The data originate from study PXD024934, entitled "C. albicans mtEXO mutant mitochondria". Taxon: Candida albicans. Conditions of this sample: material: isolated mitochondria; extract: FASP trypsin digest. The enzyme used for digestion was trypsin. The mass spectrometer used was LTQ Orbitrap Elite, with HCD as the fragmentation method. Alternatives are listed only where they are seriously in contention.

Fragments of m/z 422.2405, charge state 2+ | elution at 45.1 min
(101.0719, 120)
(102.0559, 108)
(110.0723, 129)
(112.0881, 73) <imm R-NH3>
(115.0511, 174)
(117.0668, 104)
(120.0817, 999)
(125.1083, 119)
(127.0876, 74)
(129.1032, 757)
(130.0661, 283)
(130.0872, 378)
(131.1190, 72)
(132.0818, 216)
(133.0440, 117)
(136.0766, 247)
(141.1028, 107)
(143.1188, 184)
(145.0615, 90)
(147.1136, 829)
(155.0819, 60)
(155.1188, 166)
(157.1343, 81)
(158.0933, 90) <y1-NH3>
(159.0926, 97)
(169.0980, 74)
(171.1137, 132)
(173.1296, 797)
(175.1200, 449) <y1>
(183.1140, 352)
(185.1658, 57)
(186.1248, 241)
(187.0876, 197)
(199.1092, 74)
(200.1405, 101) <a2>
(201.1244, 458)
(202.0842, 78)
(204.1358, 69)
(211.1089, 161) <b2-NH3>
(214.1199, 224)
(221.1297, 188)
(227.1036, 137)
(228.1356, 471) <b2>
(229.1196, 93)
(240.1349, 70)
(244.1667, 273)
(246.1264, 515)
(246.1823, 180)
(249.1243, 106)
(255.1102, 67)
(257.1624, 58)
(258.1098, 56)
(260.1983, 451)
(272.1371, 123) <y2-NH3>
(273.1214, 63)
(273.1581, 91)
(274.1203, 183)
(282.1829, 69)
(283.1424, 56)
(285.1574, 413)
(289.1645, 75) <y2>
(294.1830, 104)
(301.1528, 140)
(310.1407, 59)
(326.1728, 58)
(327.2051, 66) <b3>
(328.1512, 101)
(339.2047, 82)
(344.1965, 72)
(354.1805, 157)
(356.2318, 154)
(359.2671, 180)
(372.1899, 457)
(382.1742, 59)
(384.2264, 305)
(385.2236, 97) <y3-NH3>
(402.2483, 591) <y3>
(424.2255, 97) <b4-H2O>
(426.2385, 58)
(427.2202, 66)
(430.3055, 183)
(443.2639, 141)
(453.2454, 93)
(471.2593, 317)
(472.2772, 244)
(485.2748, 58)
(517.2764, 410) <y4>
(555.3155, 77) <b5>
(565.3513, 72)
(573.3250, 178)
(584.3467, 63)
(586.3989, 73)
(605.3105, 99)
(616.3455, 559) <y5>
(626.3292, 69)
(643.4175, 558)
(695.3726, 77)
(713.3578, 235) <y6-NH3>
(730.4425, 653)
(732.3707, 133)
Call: INVDLNR
Certainty: 99%
Molecular formula: C35H62N12O12; Explained intensity: 18%; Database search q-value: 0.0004; Taxon: Candida albicans; Observed mass: 842.466 Da; Order taken from the database: I1-N2